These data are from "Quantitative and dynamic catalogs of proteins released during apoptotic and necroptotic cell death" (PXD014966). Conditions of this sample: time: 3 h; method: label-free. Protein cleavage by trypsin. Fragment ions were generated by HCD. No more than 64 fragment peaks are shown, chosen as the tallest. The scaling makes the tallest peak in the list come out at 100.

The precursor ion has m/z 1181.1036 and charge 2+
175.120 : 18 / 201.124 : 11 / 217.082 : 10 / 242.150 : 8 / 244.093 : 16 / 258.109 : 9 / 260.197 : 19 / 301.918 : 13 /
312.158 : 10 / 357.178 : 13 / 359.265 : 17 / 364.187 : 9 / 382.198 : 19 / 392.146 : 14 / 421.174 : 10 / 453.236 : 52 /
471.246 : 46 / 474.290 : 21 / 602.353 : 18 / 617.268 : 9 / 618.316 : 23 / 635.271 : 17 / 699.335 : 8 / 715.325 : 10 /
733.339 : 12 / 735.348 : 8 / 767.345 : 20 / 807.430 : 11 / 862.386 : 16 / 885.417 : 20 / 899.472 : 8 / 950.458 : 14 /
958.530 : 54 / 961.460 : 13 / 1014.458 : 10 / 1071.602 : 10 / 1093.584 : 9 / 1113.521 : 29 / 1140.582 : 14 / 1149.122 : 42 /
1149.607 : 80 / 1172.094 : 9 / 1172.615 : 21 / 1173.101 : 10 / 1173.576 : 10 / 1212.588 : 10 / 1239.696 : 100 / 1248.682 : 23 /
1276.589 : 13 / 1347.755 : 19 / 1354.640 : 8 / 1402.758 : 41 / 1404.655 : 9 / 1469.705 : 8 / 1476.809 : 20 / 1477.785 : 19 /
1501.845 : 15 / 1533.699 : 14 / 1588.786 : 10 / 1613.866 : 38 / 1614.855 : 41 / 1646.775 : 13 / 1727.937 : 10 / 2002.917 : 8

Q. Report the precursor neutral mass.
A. Computed: 2360.193 Da. Method: (m/z − 1.00728) × 2.

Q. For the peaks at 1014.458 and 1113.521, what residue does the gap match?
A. The peaks are 99.063 apart, matching valine (V) with residue mass 99.068.

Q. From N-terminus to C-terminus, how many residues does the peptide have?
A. The peptide is 20 residues long.

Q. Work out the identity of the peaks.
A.
ion	m/z
y2 +LK	260.197
y3 +V	359.265
y4 +D	474.290
y5 +Q	602.353
y10	1248.682
y11 +V	1347.755
y12 +E	1476.809
y13 +H	1613.866
y13++	807.430
b2 +DT	217.082
b6	635.271
b8 +IH	885.417
b9 +E	1014.458
b10 +V	1113.521
b11 +Y	1276.589
b12 +Q	1404.655
b13 +E	1533.699
b13++	767.345
b14 +L	1646.775
b17 +IQD	2002.917
b3-H2O	312.158
b6-H2O	617.268
b9-CH4SO	950.458
b11-CH4SO	1212.588
precursor-H2O++	1172.094
int IQD	357.178
int YQE	421.174

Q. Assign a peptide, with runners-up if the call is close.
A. DTLSM[+15.9949]AIHEVYQELIQDVLK, high

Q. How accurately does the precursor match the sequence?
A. Taking 1181.1040 as the calculated m/z, the error equals -0.3 ppm.

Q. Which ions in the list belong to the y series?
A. y2, y3, y4, y5, y10, y11, y12 and y13.

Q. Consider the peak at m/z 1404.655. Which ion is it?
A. m/z: 1404.655 | Ion: b12 | Description: the first 12 residues (DTLSMAIHEVYQ), charge 1+

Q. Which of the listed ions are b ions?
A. b2, b6, b8, b9, b10, b11, b12, b13, b14 and b17.